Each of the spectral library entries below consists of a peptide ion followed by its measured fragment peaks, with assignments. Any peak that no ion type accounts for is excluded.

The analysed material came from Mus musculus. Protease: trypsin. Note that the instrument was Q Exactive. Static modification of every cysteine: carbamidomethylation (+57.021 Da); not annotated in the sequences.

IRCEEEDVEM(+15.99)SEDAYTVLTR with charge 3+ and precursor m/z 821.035
158.092 8 y1-NH3
175.119 37 y1
215.138 12 int LT
276.168 15 y2
389.251 17 y3
488.317 16 y4
589.365 53 y5
752.428 62 y6
817.347 22 b6
823.461 51 y7
932.371 100 b7
938.483 81 y8
1031.450 49 b8
1067.532 38 y9
1154.569 46 y10
1160.500 39 b9
Reliability: 0.99

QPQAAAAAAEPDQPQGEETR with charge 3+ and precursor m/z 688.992
175.118 3 y1
185.092 7 int PD-CO
201.087 4 int AE
213.087 19 int PD
226.119 9 b2
244.092 4 int DQ
276.166 5 y2
337.151 24 b3-NH3
341.145 23 int PDQ
405.210 8 y3
408.188 20 b4-NH3
408.695 14 y7++
479.228 20 b5-NH3
510.266 5 int PQAAAA
550.265 17 b6-NH3
570.257 6 y10-NH3++
578.767 21 y10++
591.274 21 y5
621.301 7 b7-NH3
691.352 7 b8-H2O
692.343 6 b8-NH3
709.363 24 b8
719.336 9 y6
816.382 100 y7
891.427 7 b10-H2O
926.430 6 y8-H2O
927.416 17 y8-NH3
944.437 24 y8
1156.517 37 y10
Reliability: 0.99

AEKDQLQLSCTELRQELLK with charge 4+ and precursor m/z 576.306
173.092 41 a2
173.129 42 int LS-CO
187.144 23 y3++
201.087 15 b2
201.123 27 int LS
260.197 35 y2
329.181 33 b3
572.265 58 b5
645.348 31 y10++
685.353 31 b6
688.861 87 y11++
701.382 13 y17+++
745.403 100 y12++
800.919 31 y13-NH3++
809.431 25 y13++
Reliability: 0.99

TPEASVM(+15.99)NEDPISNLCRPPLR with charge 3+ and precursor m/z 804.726
171.113 15 a2
175.119 14 y1
199.108 22 b2
227.103 15 int PE
298.141 11 int PEA
310.140 7 b3-H2O
328.150 16 b3
399.189 12 b4
482.308 10 y4
486.221 6 b5
567.281 7 b6-H2O
661.872 100 y11++
719.384 8 y12++
771.042 16 y20+++
783.909 10 y13++
840.922 16 y14++
841.430 23 y14++ isotope
882.446 21 y15-CH4SO++
914.444 15 y15++
914.951 19 y15++ isotope
975.491 15 y17-CH4SO++
975.997 27 y17-CH4SO++ isotope
1007.499 19 y17++
1043.010 10 y18++
1043.512 23 y18++ isotope
1075.537 14 y19-CH4SO++
1095.561 7 y9-NH3
1107.531 9 y19++
Reliability: 0.99